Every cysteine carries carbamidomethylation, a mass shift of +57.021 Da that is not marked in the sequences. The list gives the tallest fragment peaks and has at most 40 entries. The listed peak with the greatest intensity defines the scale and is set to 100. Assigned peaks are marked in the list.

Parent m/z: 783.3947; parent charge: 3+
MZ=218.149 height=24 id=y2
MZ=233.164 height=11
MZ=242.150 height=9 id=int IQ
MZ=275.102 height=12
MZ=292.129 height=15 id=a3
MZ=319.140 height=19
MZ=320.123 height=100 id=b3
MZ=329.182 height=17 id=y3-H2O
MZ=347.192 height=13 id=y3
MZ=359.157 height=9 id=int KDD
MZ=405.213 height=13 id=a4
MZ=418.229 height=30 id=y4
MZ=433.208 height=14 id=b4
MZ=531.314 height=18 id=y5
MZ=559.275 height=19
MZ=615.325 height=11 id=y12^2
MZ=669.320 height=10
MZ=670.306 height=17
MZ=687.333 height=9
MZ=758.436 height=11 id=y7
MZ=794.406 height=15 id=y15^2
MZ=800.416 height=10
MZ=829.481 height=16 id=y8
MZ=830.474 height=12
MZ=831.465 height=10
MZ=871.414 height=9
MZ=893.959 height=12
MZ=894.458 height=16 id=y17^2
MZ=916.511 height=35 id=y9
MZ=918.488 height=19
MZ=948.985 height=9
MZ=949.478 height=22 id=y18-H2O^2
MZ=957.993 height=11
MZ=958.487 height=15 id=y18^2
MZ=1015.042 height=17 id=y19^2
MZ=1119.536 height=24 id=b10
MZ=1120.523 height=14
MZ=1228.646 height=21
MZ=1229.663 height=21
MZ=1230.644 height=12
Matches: {"N[Deamidated]GFIQSLKDDPSQ[Deamidated]SANLLAEAK": "fair", "N[Deamidated]GFIQSLKDDPSQSANLLAEAK as its M+1 isotope": "speculative"}
The 1 Da shift has two readings: isotope or deamidation.
Source protein: Immunoglobulin G-binding protein A (spa, P38507) | Organism: Staphylococcus aureus

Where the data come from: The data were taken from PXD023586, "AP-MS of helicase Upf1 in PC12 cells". Organism: Rattus norvegicus. Affinity purification mass spectrometry identified proteins co-immunoprecipitating with the RNA helicase Upf1 in rat PC12 cells, to find partners with endonuclease activity involved in 3' UTR cleavage of axonal transcripts. Each run holds a Upf1 IP (heavy 18O) mixed with a control IgG IP (light 16O). Cells were naive or NGF-differentiated, with three biological IP replicates and two injections each. Conditions of this sample: strain: PC12; material: cells; treatment: none (naive); extract: immunoprecipitate, on-bead tryptic digest; mixed pair: Upf1 IP (heavy 18O) and IgG control IP (light 16O). Protein cleavage by trypsin. Fragment spectra were generated by HCD and measured on Q Exactive.